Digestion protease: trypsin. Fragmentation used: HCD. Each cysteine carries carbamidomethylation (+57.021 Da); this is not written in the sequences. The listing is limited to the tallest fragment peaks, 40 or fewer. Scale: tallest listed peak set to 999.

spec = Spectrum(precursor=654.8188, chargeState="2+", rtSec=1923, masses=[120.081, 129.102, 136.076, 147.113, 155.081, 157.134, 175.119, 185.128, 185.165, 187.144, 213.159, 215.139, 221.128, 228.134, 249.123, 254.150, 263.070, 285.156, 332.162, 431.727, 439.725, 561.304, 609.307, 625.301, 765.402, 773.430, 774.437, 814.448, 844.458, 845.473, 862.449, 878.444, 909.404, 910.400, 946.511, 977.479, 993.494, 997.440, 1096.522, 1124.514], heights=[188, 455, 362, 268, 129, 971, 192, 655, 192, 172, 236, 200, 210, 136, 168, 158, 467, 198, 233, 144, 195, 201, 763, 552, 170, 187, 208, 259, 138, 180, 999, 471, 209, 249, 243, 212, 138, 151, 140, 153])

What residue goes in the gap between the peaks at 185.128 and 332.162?
The observed gap, 147.034, agrees with the residue mass of methionine (M) with oxidation, 147.035.

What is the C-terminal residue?
Lysine (K)

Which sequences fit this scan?
* AIM(ox)DPGVPAYMK | 0.99

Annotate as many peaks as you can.
862.449 (y8) | 157.134 (a2) | 609.307 (y5) | 185.128 (b2) | 263.070 (M(ox)D internal) | 129.102 (y1-18) | 136.076 (imm Y) | 147.113 (y1) | 332.162 (b3) | 977.479 (y9) | 765.402 (y7) | 254.150 (PGV internal) | 1124.514 (y10) | 431.727 (y8^2) | 155.081 (PG internal)